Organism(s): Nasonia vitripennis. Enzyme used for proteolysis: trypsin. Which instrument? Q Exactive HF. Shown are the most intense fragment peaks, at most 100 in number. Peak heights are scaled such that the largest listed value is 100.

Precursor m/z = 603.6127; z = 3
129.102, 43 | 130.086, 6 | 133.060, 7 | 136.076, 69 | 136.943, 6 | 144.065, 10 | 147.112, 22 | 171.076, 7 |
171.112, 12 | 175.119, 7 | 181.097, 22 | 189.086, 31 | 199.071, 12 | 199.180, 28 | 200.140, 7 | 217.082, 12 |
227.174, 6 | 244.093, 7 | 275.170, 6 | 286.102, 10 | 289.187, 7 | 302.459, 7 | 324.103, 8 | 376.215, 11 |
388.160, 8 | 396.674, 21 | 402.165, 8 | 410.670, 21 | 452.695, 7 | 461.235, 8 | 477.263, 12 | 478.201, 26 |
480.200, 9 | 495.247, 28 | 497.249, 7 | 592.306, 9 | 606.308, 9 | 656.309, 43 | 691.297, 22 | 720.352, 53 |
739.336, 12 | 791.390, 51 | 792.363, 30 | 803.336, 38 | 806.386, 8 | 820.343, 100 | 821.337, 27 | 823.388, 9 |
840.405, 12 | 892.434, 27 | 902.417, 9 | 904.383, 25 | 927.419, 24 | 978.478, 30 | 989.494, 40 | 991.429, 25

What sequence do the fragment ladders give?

A neutral mass of 1807.816 Da follows from the precursor at m/z 603.6127 with charge 3+.

For the y series, read from the C-terminus and start from water plus a proton (19.018):
y1 147.112: +128.094 = K
y2 275.170: +128.058 = Q
y3 376.215: +101.045 = T
y4 477.263: +101.048 = T
y5 606.308: +129.045 = E
y6 720.352: +114.044 = N
y7 791.390: +71.038 = A
y8 892.434: +101.044 = T
y9 989.494: +97.060 = P
From the final y ion to the full peptide (MH+): 819.33 = an unresolved gap

b ladder (N-terminus first), start = proton (1.007):
b2 324.103: +323.096 = possibly C(+57.02) + Y (order not shown)
b3 480.200: +156.097 = R
b5 691.297: +211.097 = possibly N + P (order not shown)
b6 820.343: +129.046 = E

Together the steps give [323.096 Da]R[211.097 Da]EPTANETTQK, with each open stretch written as its mass.

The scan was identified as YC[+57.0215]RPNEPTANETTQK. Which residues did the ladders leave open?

- YC[+57.0215]: calculated 323.094, observed 323.096
- PN: calculated 211.096, observed 211.097
Total: 1807.816 Da calculated, 1807.816 Da from the precursor.

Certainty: 0.99
Ions assigned: y1 147.112, y2 275.170, y3 376.215, y4 477.263, y5 606.308, y6 720.352, y7 791.390, y8 892.434, y9 989.494, y9++ 495.247, y14++ 823.388, b2 324.103, b3 480.200, b5 691.297, b6 820.343, b6++ 410.670, y1-H2O 129.102, y1-NH3 130.086, y12-H2O++ 656.309, b6-NH3++ 402.165, NE internal 244.093, RPNE internal 497.249, imm. Y 136.076